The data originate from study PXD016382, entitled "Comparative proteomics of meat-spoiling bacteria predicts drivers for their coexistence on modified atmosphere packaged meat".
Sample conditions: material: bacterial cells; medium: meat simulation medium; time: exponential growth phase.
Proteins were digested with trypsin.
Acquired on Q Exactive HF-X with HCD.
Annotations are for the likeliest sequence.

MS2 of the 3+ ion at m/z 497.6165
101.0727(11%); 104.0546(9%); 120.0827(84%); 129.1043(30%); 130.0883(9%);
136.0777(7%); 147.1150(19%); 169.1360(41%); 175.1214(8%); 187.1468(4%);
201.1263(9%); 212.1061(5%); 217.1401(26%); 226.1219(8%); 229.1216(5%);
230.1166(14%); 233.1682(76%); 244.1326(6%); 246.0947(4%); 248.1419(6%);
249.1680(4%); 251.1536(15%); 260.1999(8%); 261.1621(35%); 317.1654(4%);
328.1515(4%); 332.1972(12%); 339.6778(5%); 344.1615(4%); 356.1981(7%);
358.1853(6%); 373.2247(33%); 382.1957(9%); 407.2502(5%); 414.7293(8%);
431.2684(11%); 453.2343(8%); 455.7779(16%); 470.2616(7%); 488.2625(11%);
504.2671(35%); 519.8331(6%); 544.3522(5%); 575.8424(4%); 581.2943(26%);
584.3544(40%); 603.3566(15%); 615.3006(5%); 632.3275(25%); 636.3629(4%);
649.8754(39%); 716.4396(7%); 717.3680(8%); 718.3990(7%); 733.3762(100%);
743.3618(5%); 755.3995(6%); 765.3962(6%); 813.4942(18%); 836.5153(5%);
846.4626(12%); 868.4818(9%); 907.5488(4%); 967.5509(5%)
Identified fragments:
y1	147.1150
y2	260.1999
y5	603.3566
y6	716.4396
y7	813.4942
y7^2+	407.2502
y8^2+	455.7779
b2	251.1536
b3	382.1957
b4	453.2343
b5	581.2943
b6^2+	339.6778
b9^2+	488.2625
y1-H2O	129.1043
y1-NH3	130.0883
imm Q	101.0727
imm M	104.0546
Possible identities:
1. LHMAQPPLSQQLK (firm, 99%)
Molecular formula: C66H111N19O18S
Theoretical neutral mass: 1489.8075 Da
Precursor error: +13.5 ppm
Cleavages seen: 10 of 12
Precursor neutral mass: 1489.828 Da
Stretches of unproven order: L1-H2
Likely co-fragmented peptide: FLTQMPTR, charge 2, m/z 497.27; its peaks: y1 175.1214, b2 261.1621, y3 373.2247, y4 504.2671, y5 632.3275, y6 733.3762, y7 846.4626